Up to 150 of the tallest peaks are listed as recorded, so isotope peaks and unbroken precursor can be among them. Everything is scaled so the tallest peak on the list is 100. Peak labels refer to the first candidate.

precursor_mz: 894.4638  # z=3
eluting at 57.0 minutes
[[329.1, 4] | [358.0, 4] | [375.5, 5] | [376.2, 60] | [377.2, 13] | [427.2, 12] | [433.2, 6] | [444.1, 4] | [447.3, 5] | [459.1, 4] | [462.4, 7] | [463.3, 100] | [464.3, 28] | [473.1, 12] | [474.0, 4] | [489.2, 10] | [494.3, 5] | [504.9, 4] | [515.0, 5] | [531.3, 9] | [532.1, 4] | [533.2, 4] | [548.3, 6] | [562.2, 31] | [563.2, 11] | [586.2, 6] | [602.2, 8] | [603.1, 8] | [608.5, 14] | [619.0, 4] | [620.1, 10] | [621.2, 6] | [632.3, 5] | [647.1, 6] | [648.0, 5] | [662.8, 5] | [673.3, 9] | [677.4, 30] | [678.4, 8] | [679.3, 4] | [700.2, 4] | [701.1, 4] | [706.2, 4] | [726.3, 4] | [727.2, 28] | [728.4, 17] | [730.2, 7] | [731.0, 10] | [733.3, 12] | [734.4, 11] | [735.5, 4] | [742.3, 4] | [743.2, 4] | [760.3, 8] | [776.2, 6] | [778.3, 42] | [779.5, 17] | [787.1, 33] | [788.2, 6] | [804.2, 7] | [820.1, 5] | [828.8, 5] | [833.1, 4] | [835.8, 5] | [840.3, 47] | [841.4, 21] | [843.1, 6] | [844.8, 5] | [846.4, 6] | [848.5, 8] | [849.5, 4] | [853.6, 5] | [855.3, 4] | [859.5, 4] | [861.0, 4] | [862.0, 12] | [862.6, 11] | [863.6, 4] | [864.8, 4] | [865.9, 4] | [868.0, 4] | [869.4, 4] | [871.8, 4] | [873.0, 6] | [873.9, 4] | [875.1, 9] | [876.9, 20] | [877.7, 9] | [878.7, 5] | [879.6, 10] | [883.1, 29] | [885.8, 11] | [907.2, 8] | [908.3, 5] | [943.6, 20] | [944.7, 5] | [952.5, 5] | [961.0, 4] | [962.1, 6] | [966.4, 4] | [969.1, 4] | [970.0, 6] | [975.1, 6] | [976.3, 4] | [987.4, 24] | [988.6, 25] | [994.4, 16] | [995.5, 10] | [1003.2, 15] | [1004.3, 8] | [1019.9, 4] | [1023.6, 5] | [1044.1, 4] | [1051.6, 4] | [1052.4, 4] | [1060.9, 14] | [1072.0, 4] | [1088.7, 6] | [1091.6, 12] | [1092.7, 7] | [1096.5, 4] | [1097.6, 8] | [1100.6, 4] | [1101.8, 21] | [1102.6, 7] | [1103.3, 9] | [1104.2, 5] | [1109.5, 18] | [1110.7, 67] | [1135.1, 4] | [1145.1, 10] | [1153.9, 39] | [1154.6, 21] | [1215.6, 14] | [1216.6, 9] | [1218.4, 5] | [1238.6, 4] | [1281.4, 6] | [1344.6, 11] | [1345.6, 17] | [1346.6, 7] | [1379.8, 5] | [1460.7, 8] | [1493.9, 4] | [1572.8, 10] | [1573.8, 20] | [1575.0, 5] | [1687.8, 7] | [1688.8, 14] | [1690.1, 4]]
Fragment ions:
| m/z | ion |
|---|---|
| 376.2 | y1+ |
| 463.3 | y2+ |
| 562.2 | y3+ |
| 677.4 | y4+ |
| 778.3 | y5+ |
| 907.2 | y6+ |
| 994.4 | y7+ |
| 1109.5 | y8+ |
| 329.1 | b1+ |
| 444.1 | b2+ |
| 531.3 | b3+ |
| 727.2 | b5+ |
| 840.3 | b6+ |
| 987.4 | b7+ |
| 1215.6 | b9+ |
| 1344.6 | b10+ |
| 673.3 | b10++ |
| 1572.8 | b12+ |
| 787.1 | b12++ |
| 1687.8 | b13+ |
| 1003.2 | b16++ |
| 1060.9 | b17++ |
| 1153.9 | b19++ |
| 760.3 | y5-H2O+ |
| 943.6 | b15-H2O++ |
| 377.2 | y1+ M+1 |
| 464.3 | y2+ M+1 |
| 532.1 | b3+ M+1 |
| 563.2 | y3+ M+1 |
| 678.4 | y4+ M+1 |
| 728.4 | b5+ M+1 |
| 841.4 | b6+ M+1 |
| 908.3 | y6+ M+1 |
| 995.5 | y7+ M+1 |
| 1216.6 | b9+ M+1 |
Peptide: (+229.16)-VDSPVIFDLEDLDSETDVSK(+229.16)
Confidence: confident, 99%
Mods: a TMT 6/10/11-plex tag on the N-terminus and a TMT 6/10/11-plex tag on K20 | Molecular formula: C112[13C]8H191N23[15N]2O43 | Share of listed intensity explained: 45% | Backbone bonds with an ion: 16 of 19 | Source protein: C-myc promoter-binding protein (DENND4A, Q7Z401) | Residues: 1115-1134 | Neutral mass: 2680.370 Da

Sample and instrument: The material is from Homo sapiens. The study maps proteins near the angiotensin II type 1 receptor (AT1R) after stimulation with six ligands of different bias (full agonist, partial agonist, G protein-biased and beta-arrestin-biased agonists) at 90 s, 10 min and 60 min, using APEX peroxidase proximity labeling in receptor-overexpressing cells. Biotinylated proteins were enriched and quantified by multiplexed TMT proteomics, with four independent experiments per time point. Recorded for this sample: material: cells (streptavidin-enriched proximity-labeled proteins); genotype: doxycycline-inducible AT1R-APEX overexpression; extract: biotin-streptavidin enrichment; method: TMT multiplexed labeling, Orbitrap. Proteolysis: trypsin. Fragmentation method: CID. Expect fragment mass errors of up to 0.5 m/z.